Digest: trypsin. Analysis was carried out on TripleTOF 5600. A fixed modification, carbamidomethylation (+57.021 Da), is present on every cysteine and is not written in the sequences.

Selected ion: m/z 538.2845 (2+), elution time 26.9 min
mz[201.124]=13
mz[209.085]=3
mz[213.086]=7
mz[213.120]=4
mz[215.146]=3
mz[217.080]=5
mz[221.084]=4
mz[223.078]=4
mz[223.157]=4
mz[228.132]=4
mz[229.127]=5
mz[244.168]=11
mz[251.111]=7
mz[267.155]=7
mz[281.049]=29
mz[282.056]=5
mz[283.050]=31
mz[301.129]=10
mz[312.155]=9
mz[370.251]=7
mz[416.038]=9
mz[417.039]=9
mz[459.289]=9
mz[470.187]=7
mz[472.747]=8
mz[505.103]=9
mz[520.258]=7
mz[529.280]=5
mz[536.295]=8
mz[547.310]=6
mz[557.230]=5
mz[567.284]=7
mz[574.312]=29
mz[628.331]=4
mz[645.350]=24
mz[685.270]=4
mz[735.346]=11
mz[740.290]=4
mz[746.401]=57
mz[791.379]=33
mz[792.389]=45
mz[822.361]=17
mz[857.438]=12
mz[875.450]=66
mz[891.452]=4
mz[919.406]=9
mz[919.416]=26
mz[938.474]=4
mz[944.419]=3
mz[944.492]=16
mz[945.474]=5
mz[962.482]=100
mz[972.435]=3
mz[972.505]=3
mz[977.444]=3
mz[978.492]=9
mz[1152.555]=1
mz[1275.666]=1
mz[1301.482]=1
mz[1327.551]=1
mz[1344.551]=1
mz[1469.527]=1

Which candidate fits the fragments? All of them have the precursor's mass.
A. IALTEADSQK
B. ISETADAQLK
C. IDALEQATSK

Option B.

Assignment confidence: firm, 99%
Fragment matches: y4 459.289, y5 574.312, y6 645.350, y7 746.401, y8 875.450, y9 962.482, b2 201.124, y6-NH3 628.331, y8-H2O 857.438, y9-H2O++ 472.747, b3-H2O 312.155, precursor-H2O++ 529.280, int(SE) 217.080